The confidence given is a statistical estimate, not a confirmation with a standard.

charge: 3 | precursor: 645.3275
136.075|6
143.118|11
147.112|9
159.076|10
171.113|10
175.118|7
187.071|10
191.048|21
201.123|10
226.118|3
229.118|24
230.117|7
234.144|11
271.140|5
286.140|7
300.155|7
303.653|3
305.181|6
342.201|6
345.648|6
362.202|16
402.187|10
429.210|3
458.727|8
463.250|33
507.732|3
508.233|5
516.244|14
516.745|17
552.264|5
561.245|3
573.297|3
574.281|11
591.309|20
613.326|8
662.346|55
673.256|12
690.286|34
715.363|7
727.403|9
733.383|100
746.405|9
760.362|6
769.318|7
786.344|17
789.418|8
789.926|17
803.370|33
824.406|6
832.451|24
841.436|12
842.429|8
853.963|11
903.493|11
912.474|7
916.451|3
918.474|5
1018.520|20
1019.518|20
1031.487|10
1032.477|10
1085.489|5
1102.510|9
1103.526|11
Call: [Carbamyl]-M[Oxidation]NKQELIDAVAAQTGASK
Confidence in the match: leaning, 65%
Other possibilities: M[Oxidation]NK[Carbamyl]QELIDAVAAQTGASK - doubtful, 20%
Interpreted peaks, assuming the first: y1 147.112, y2 234.144, y3 305.181, y4 362.202, y5 463.250, y6 591.309, y7 662.346, y8 733.383, y9 832.451, y10 903.493, y11 1018.520, b1 191.048, b4 561.245, b5 690.286, b5 2+ 345.648, b6 803.370, b6 2+ 402.187, b7 916.451, b7 2+ 458.727, b8 1031.487, b8 2+ 516.244, b9 1102.510, y6-H2O 573.297, y6-NH3 574.281, b5-NH3 673.256, b6-NH3 786.344, b8-NH3 2+ 507.732, b9-NH3 1085.489, internal AV-CO 143.118, internal TG 159.076, internal AV 171.113, internal DA 187.071, internal ID-CO 201.123, internal ID 229.118, internal AAQ 271.140, internal DAV 286.140, internal IDA 300.155, internal LID 342.201, b8 2+ 13C 516.745, y11 13C 1019.518

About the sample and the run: The specimen is from Burkholderia sp. H5.7(2011). Cell pellets lysed in SDS buffer with freeze-thaw and bead beating; SDS-PAGE lanes cut into four sections, in-gel trypsin digestion; nanoLC C18 60 min gradient, Q Exactive HF data-dependent MS/MS; three technical replicates. Proteolytic enzyme: trypsin.